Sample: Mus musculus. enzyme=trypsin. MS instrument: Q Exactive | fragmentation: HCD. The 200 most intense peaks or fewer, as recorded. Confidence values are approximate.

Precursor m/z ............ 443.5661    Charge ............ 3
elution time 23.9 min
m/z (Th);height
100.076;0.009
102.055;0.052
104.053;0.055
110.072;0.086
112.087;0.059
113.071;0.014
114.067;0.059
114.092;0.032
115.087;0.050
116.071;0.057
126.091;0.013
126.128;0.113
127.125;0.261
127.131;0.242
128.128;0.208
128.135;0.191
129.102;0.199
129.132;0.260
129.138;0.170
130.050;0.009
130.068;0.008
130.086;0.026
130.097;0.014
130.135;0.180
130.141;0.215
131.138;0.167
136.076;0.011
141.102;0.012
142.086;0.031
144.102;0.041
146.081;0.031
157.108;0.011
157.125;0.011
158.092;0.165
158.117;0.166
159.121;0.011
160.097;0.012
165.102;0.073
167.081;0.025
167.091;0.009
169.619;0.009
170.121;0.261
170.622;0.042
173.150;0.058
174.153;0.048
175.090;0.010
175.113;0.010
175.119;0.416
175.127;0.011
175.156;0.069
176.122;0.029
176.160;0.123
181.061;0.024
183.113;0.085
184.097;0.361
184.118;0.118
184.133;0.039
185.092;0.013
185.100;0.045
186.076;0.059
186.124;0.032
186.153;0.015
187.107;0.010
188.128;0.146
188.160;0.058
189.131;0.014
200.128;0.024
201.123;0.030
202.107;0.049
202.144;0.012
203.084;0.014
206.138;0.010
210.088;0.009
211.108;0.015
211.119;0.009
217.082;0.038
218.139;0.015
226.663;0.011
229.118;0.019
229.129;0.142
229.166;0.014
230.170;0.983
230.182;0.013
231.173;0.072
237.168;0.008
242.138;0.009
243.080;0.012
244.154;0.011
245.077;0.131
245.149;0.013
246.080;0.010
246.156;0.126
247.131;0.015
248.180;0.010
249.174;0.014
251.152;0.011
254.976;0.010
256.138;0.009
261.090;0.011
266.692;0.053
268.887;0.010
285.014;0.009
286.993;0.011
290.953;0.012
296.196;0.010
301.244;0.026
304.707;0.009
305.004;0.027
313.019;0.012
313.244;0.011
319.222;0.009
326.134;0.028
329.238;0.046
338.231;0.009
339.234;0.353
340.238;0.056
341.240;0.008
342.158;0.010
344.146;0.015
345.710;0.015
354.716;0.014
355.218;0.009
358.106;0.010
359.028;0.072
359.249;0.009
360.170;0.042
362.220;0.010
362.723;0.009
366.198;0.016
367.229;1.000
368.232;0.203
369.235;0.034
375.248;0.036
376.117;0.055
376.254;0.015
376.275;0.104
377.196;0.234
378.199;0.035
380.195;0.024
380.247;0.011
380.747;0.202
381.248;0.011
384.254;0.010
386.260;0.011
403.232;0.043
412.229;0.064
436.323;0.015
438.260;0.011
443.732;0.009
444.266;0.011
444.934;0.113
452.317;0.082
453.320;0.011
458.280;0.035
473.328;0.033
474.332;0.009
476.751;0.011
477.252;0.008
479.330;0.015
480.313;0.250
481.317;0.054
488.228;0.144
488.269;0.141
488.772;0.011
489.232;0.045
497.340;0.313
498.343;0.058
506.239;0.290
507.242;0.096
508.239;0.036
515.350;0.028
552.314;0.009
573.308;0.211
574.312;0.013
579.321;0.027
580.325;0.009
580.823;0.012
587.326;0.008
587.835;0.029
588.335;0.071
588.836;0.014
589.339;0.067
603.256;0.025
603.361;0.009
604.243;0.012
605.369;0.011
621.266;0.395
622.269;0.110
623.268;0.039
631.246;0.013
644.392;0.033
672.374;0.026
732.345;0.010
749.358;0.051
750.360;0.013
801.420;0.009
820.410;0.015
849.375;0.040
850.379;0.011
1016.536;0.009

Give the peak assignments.
b1 = 367.229 | intact tag = 230.170 | y1 = 175.119 | y5 = 621.266 | a1 = 339.234 | y4 = 506.239 | reporter = 127.125 | reporter = 129.132 | b2 = 480.313 | reporter = 127.131 | y3 = 377.196 | reporter = 130.141 | reporter = 128.128 | b1 isotope = 368.232 | reporter = 128.135 | reporter = 130.135 | reporter = 129.138 | reporter = 131.138 | y1-NH3 = 158.092 | y4-H2O = 488.228 | y2-NH3 = 229.129 | DE internal = 245.077 | y2 = 246.156 | b1++ = 184.118 | reporter = 126.128 | y5 isotope = 622.269 | y4 isotope = 507.242 | imm H = 110.072 | a2 = 452.317 | intact tag isotope = 231.173 | b4++ = 412.229 | imm R-NH3 = 112.087 | a1 isotope = 340.238 | imm M = 104.053 | DEM internal = 376.117 | b2 isotope = 481.317 | imm E = 102.055 | y4-H2O isotope = 489.232 | y3-NH3 = 360.170 | y6 = 849.375 | y5 2nd isotope = 623.268 | DE-CO internal = 217.082 | y3 isotope = 378.199 | b1 2nd isotope = 369.235 | y1 isotope = 176.122 | y5-H2O = 603.256 | b3-H2O++ = 345.710 | K(succ)D internal = 344.146 | b3++ = 354.716 | MA internal = 203.084 | y5-NH3 = 604.243 | EM-H2O internal = 243.080 | EM internal = 261.090 | b5++ = 476.751 | y6 isotope = 850.379 | y1-H2O = 157.108 | a2 isotope = 453.320 | MA-CO internal = 175.090 | DE internal isotope = 246.080 | DEM-H2O internal = 358.106 | b3++ isotope = 355.218 | a1 2nd isotope = 341.240 | b5++ isotope = 477.252

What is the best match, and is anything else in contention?
(tmt)-HLK(succ)DEMAR - 90%

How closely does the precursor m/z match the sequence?
By calculation the m/z is 443.5659, which means an error of +0.6 ppm.

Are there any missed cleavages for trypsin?
Missed cleavages: none.

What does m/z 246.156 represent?
Peak m/z 246.156 -> y2: the last 2 residues (AR), charge 1+.